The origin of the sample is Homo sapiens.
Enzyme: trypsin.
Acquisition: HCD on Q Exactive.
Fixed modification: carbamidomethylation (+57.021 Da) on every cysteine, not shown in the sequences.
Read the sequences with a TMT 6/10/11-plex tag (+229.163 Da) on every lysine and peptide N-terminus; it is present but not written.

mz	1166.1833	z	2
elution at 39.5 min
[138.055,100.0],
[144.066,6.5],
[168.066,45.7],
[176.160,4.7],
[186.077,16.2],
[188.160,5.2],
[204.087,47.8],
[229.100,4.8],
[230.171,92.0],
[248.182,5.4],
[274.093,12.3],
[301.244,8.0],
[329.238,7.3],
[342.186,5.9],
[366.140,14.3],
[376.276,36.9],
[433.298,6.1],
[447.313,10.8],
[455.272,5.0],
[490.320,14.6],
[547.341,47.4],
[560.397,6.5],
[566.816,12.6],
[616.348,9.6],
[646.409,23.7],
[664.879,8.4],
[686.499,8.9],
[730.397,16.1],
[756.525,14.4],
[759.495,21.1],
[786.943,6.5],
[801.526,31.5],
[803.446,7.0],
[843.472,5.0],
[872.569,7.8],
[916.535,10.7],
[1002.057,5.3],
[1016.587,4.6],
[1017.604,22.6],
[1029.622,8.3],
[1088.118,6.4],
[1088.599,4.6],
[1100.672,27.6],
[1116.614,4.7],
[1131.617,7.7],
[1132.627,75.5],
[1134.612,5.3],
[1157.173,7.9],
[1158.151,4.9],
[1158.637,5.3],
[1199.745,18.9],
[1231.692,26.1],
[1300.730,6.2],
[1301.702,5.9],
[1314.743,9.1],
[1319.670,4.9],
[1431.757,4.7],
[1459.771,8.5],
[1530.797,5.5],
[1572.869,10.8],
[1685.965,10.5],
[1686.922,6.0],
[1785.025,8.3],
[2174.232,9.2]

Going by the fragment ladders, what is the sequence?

Neutral precursor mass: 2330.352 Da, from m/z 1166.1833 at charge 2+.

y series from the C-terminal end, starting value H2O + H+ (19.018):
y1 376.276: +357.258 = K(+229.16)
y2 490.320: +114.044 = N
y3 547.341: +57.021 = G
y4 646.409: +99.068 = V
y5 759.495: +113.086 = L/I
y6 872.569: +113.074 = L/I
y8 1100.672: +228.103 = a gap consistent with D + L/I, or E + V, or M + P, or N + N
y9 1199.745: +99.073 = V
Difference between MH+ and the last y ion: 1131.61 = an unread stretch

Reading the b ions from the N-terminus, with a proton (1.007) as the start:
b1 329.238: +328.231 = V with the terminal +229.16
b2 686.499: +357.261 = K(+229.16)
b3 801.526: +115.027 = D
b5 1017.604: +216.078 = a gap consistent with D + T, or E + S
b6 1132.627: +115.023 = D
b7 1231.692: +99.065 = V
b9 1459.771: +228.079 = a gap consistent with M + P, or N + N
b10 1572.869: +113.098 = L/I
b11 1685.965: +113.096 = L/I
b12 1785.025: +99.060 = V
MH+ less water exceeds the last b ion by 528.32, corresponding to an unread stretch

That gives VKD<216.078>DV<228.079>LLVGNK; these steps do not settle the rest. Each L may be isoleucine.

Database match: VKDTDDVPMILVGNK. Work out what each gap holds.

TD weighs 216.075, for the gap of 216.078.
PM weighs 228.093, for the gap of 228.079.
Total: 2330.349 Da calculated, 2330.352 Da from the precursor.

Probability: 99%
Annotation: 376.276 = y1; 490.320 = y2; 547.341 = y3; 646.409 = y4; 759.495 = y5; 872.569 = y6; 1100.672 = y8; 1199.745 = y9; 1002.057 = y14^2+; 329.238 = b1; 686.499 = b2; 801.526 = b3; 1017.604 = b5; 1132.627 = b6; 1231.692 = b7; 616.348 = b7^2+; 664.879 = b8^2+; 1459.771 = b9; 730.397 = b9^2+; 1572.869 = b10; 786.943 = b10^2+; 1685.965 = b11; 843.472 = b11^2+; 1785.025 = b12; 301.244 = a1; 1157.173 = p-18^2+; 229.100 = PM internal; 342.186 = PMI internal; 455.272 = PMIL internal; 230.171 = intact tag